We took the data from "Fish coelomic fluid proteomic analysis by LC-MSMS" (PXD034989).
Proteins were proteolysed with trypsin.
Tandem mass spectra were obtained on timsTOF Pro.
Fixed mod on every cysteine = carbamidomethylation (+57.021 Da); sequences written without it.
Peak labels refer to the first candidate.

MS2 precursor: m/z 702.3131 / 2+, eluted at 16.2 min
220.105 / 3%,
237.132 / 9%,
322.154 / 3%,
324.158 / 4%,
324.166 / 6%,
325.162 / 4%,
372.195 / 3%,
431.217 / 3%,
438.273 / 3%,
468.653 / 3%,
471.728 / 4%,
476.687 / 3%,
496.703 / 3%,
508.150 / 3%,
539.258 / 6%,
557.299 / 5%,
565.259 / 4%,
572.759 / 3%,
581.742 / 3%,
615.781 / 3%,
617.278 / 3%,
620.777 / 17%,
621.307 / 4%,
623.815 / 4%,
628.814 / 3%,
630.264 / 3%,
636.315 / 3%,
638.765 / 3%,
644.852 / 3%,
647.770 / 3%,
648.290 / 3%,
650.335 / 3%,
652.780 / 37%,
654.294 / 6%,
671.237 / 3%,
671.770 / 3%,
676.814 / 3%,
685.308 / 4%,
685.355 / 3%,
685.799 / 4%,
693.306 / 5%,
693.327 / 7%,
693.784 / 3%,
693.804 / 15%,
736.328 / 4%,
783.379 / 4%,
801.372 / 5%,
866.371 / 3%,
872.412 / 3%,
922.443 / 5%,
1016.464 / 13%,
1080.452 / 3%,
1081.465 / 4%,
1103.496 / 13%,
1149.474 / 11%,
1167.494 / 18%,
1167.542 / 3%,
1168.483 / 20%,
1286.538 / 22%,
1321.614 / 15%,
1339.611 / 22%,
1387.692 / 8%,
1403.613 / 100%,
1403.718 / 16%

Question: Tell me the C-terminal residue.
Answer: Arginine, symbol R.

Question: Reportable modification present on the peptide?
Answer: Yes, this peptide has oxidation on M12.

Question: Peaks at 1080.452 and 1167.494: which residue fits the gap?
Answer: Here the gap is 87.042, a match for serine (S) with its residue mass of 87.032.

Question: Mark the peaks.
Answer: 322.15 y2 +M[Oxidation]R | 621.31 y5 +VAE | 736.33 y6 +D | 1080.45 y10 | 1167.49 y11 +S | 652.78 y12^2 +H | 237.13 b2 +VH | 324.17 b3 +S | 539.26 b6 +GSA | 557.30 y5-CH4SO | 801.37 y7-CH4SO | 872.41 y8-CH4SO | 1016.46 y10-CH4SO | 1103.50 y11-CH4SO | 1149.47 y11-H2O | 1286.54 y12-H2O | 620.78 y12-CH4SO^2 | 693.31 prec-H2O^2 | 693.80 prec-NH3^2 | 1403.61 prec | 1081.47 y10 M+1

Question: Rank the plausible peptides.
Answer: VHSGSAEDVAEM[Oxidation]R (confident, 99%)

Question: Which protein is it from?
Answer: Cystatin LXN-type domain-containing protein (A0A8C7VQQ8, Oncorhynchus mykiss), residues 100 to 112 (shared; other genes: 2).